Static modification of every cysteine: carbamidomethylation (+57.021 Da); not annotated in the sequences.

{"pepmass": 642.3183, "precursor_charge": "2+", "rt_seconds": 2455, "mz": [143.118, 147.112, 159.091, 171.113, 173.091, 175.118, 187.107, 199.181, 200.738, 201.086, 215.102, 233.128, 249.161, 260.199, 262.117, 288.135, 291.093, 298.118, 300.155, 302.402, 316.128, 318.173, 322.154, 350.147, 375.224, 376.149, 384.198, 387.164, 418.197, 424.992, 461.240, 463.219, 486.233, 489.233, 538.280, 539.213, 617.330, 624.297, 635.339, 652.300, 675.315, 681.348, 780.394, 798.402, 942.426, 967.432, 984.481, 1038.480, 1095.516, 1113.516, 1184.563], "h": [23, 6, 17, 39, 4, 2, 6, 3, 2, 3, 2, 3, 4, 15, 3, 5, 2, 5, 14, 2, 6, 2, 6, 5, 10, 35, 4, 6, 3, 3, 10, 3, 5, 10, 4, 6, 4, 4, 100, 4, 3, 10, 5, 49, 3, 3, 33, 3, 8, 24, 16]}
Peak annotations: 635.339 is y5 | 798.402 is y6 | 171.113 is b2 | 376.149 is int. PYD | 984.481 is y7 | 1113.516 is y8 | 143.118 is a2 | 159.091 is immonium W | 1184.563 is y9 | 260.199 is y2 | 300.155 is b3 | 489.233 is int. PYDI | 375.224 is y3 | 1095.516 is y8-H2O | 322.154 is int. WY-CO | 387.164 is int. AEW | 539.213 is int. YPYD | 147.112 is y1 | 316.128 is int. EW | 350.147 is int. WY | 288.135 is int. EW-CO | 486.233 is b4 | 298.118 is int. EW-H2O | 780.394 is y6-H2O | 617.330 is y5-H2O | 173.091 is int. AE-CO | 201.086 is int. AE | 318.173 is y5++
Putative peptide: VAEWYPYDIK, probability 99%
PTMs: none
Precursor mass error: -1.0 ppm
Explained intensity: 85%
Bonds covered: 8 of 9

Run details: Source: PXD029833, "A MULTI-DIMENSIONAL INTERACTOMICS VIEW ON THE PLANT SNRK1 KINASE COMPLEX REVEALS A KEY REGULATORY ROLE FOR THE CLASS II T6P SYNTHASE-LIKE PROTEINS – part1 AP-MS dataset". Species sampled: Arabidopsis thaliana. Cleaved with trypsin.